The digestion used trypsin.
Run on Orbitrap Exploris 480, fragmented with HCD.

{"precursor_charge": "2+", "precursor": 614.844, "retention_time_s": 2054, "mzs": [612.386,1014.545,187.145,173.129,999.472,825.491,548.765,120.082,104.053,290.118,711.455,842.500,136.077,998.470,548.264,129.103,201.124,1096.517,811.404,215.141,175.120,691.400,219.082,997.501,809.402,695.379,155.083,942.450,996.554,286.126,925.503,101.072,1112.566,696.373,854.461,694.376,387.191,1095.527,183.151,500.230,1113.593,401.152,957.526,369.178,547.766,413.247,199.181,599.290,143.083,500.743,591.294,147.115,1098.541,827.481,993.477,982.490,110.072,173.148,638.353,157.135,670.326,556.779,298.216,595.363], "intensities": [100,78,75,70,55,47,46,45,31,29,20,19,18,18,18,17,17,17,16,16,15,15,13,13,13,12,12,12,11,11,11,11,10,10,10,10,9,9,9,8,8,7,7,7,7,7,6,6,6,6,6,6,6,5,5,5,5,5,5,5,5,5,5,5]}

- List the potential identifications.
  TLGDMVPILNR
Confidence: 0.99

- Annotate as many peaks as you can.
  175.120 y1
612.386 y5
711.455 y6
842.500 y7
957.526 y8
1014.545 y9
215.141 b2
387.191 b4
595.363 y5-NH3
369.178 b4-H2O
599.290 b6-H2O
187.145 a2
104.053 imm. M

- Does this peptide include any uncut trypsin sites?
  No site was missed.

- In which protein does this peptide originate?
  Acetyl-CoA synthase (SAMN02745219_00984, A0A1M6DNG1, Desulfofundulus thermosubterraneus), residues 78 to 88.